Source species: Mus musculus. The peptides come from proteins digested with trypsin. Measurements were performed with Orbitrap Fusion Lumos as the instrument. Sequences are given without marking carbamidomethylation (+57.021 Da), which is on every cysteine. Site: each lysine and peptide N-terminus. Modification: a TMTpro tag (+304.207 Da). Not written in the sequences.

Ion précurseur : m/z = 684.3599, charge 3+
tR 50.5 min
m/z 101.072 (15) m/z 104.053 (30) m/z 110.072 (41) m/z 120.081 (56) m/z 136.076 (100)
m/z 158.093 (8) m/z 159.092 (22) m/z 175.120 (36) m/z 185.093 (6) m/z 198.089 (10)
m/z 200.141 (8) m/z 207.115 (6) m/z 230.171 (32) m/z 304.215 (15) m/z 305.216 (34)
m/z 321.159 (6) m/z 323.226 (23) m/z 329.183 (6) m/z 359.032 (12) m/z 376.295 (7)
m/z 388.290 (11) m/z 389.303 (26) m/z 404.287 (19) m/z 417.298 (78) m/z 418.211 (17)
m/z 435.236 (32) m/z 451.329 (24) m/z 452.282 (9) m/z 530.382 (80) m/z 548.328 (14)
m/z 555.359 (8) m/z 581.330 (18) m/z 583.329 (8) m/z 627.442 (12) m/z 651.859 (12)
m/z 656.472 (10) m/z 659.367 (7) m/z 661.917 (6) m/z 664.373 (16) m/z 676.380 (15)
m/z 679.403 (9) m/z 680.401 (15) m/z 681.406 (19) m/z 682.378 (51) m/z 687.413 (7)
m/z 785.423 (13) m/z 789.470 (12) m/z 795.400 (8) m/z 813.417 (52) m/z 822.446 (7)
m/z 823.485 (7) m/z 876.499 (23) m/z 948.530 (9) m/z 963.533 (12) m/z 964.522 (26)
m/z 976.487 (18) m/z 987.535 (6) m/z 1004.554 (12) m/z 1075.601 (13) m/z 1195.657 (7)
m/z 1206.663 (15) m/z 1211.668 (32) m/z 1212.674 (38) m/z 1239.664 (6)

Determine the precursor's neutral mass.
2050.058 Da [(m/z − 1.00728) × 3].

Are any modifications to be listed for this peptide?
The answer is no.

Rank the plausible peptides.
{"FETMYAQSLQIPYR": "99%"}

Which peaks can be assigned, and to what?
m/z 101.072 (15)[immonium Q] m/z 104.053 (30)[immonium M] m/z 110.072 (41)[none] m/z 120.081 (56)[immonium F] m/z 136.076 (100)[immonium Y]
m/z 158.093 (8)[y1-NH3] m/z 159.092 (22)[none] m/z 175.120 (36)[y1] m/z 185.093 (6)[none] m/z 198.089 (10)[none]
m/z 200.141 (8)[none] m/z 207.115 (6)[none] m/z 230.171 (32)[none] m/z 304.215 (15)[none] m/z 305.216 (34)[intact tag]
m/z 321.159 (6)[y2-NH3] m/z 323.226 (23)[none] m/z 329.183 (6)[internal-QSL] m/z 359.032 (12)[none] m/z 376.295 (7)[none]
m/z 388.290 (11)[none] m/z 389.303 (26)[none] m/z 404.287 (19)[none] m/z 417.298 (78)[none] m/z 418.211 (17)[y3-NH3]
m/z 435.236 (32)[y3] m/z 451.329 (24)[none] m/z 452.282 (9)[b1] m/z 530.382 (80)[none] m/z 548.328 (14)[y4]
m/z 555.359 (8)[none] m/z 581.330 (18)[b2] m/z 583.329 (8)[none] m/z 627.442 (12)[none] m/z 651.859 (12)[none]
m/z 656.472 (10)[none] m/z 659.367 (7)[y5-NH3] m/z 661.917 (6)[none] m/z 664.373 (16)[b3-H2O] m/z 676.380 (15)[y5]
m/z 679.403 (9)[none] m/z 680.401 (15)[none] m/z 681.406 (19)[none] m/z 682.378 (51)[b3] m/z 687.413 (7)[none]
m/z 785.423 (13)[a4] m/z 789.470 (12)[y6] m/z 795.400 (8)[b4-H2O] m/z 813.417 (52)[b4] m/z 822.446 (7)[none]
m/z 823.485 (7)[none] m/z 876.499 (23)[y7] m/z 948.530 (9)[none] m/z 963.533 (12)[none] m/z 964.522 (26)[none]
m/z 976.487 (18)[b5] m/z 987.535 (6)[y8-NH3] m/z 1004.554 (12)[y8] m/z 1075.601 (13)[y9] m/z 1195.657 (7)[none]
m/z 1206.663 (15)[none] m/z 1211.668 (32)[none] m/z 1212.674 (38)[none] m/z 1239.664 (6)[none]

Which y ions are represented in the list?
y1, y3, y4, y5, y6, y7, y8 and y9.

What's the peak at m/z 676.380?
The m/z 676.380 peak is y5, meaning the last 5 residues (QIPYR), charge 1+.